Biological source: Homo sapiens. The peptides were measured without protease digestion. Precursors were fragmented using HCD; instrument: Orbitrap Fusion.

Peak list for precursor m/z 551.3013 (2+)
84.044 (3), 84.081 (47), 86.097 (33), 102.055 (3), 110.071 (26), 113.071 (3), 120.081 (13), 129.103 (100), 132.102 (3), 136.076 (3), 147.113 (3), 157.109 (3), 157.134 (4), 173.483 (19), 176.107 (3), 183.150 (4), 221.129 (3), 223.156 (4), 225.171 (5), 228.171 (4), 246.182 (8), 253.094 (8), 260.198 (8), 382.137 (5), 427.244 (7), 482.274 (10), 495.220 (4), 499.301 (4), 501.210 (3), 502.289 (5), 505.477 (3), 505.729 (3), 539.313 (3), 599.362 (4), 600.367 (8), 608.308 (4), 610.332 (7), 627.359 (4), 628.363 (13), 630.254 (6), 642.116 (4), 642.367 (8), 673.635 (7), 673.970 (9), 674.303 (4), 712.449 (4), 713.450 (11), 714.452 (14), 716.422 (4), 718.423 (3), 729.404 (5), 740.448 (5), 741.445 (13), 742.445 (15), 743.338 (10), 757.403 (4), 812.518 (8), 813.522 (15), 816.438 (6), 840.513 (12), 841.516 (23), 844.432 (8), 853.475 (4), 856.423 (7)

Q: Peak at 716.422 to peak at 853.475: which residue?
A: The gap is 137.053, which matches histidine (H), residue mass 137.059.

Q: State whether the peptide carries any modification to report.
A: None.

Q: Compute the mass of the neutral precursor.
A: Take the m/z, subtract 1.00728, multiply what remains by 2, and you get 1100.588 Da.

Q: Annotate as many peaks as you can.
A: 246.18 -> y2; 716.42 -> y6; 853.48 -> y7; 427.24 -> y7²⁺; 501.21 -> b4; 630.25 -> b5; 743.34 -> b6; 856.42 -> b7; 228.17 -> y2-H2O; 221.13 -> a2; 382.14 -> internal HDE; 495.22 -> internal HDEL; 84.04 -> imm. E-H2O; 84.08 -> imm. K-NH3; 86.10 -> imm. L/I; 102.06 -> imm. E; 110.07 -> imm. H; 120.08 -> imm. F

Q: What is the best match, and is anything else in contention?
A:
1. FTHDELLKV (0.99)

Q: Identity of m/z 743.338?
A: m/z: 743.338 | Ion: b6 | Description: the first 6 residues (FTHDEL), charge 1+